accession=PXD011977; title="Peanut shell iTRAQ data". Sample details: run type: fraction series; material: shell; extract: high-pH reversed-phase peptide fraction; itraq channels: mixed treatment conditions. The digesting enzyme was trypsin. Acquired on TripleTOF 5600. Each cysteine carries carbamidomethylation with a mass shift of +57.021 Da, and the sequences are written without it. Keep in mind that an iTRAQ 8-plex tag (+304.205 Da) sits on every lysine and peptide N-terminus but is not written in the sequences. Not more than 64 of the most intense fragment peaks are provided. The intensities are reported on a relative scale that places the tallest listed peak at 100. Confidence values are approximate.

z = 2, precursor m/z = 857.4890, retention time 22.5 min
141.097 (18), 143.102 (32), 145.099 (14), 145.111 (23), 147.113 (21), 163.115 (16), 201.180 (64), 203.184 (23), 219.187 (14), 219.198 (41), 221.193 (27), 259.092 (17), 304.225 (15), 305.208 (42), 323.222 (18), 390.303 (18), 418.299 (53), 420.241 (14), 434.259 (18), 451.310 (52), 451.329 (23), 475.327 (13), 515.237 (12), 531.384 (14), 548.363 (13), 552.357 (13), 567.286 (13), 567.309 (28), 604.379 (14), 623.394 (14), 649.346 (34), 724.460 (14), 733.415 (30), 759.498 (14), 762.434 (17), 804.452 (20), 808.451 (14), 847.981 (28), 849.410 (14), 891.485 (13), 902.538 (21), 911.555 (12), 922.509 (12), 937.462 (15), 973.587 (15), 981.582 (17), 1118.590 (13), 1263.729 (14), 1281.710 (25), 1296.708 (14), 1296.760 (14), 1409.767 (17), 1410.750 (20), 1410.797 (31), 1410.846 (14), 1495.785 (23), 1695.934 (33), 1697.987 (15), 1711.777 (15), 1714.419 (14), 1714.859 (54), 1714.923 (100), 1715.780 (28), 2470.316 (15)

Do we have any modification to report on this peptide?
None.

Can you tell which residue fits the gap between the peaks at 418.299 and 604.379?
The gap equals 186.080 and corresponds to tryptophan (W), which has a residue mass of 186.079.

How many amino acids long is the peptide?
10 residues.

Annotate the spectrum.
451.31 [y(1) +K] | 552.36 [y(2) +T] | 623.39 [y(3) +A] | 724.46 [y(4) +T] | 981.58 [y(7) +ASV] | 1296.71 [y(9) +WE] | 418.30 [b(1) +L] | 604.38 [b(2) +W] | 733.42 [b(3) +E] | 804.45 [b(4) +A] | 891.49 [b(5) +S] | 390.30 [a(1)]

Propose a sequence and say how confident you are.
LWEASVTATK (99%)

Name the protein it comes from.
NADH:ubiquinone oxidoreductase intermediate-associated protein 30 domain-containing protein (Ahy_B03g068325, A0A445A9F6), residues 7 to 16; number of other genes with the same peptide: 1.

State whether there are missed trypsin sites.
No.